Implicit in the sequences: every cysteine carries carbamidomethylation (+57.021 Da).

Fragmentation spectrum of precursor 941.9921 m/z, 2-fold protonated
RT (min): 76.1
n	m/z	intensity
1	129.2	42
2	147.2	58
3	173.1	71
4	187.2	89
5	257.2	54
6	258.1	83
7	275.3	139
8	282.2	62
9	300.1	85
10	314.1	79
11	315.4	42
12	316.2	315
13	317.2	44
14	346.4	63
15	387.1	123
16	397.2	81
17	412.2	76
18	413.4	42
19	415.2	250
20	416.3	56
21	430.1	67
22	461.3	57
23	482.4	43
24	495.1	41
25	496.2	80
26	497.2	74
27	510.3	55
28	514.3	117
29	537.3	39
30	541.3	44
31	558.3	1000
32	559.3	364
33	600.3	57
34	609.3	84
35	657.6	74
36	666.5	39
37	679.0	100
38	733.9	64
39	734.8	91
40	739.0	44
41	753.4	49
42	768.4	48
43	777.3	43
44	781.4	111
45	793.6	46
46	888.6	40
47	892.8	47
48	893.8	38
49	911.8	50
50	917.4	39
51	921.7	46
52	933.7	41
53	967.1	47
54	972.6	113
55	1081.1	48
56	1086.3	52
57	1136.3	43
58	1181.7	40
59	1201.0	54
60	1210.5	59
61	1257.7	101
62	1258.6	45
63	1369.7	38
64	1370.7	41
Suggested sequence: TVDVVLGNLEDAVPADQK
Assignment confidence: secure
Lower-ranked matches: nothing close
PTMs: none; Calculated monoisotopic mass: 1881.9684 Da; Observed mass: 1881.970 Da; Order not fixed by the main ion series: T1-D3, L6-G7, N8-L9, E10-V13, A15-D16
Ion assignments:
- y1-H2O, 129.2
- y1, 147.2
- a2, 173.1
- y2-H2O, 257.2
- y2-NH3, 258.1
- y2, 275.3
- b3, 316.2
- a4, 387.1
- b4-H2O, 397.2
- b4, 415.2
- b4 iso1, 416.3
- y4, 461.3
- b5-H2O, 496.2
- b5, 514.3
- y5-NH3, 541.3
- y5, 558.3
- y5 iso1, 559.3
- y11 2+, 600.3
- b6-H2O, 609.3
- b7-H2O, 666.5
- y14 2+, 734.8
- b8-NH3, 781.4
- y9, 972.6
- y11-H2O, 1181.7
- y13, 1369.7
- y13 iso1, 1370.7

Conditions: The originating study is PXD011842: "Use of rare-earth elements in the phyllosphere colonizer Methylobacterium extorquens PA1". This one is from Methylorubrum extorquens PA1. Sample conditions: strain: PA1; material: bacterial cells. The proteins were cleaved with trypsin. The measurements used Orbitrap Fusion as the mass spectrometer and HCD for fragmentation. Fragment tolerance: 0.5 m/z.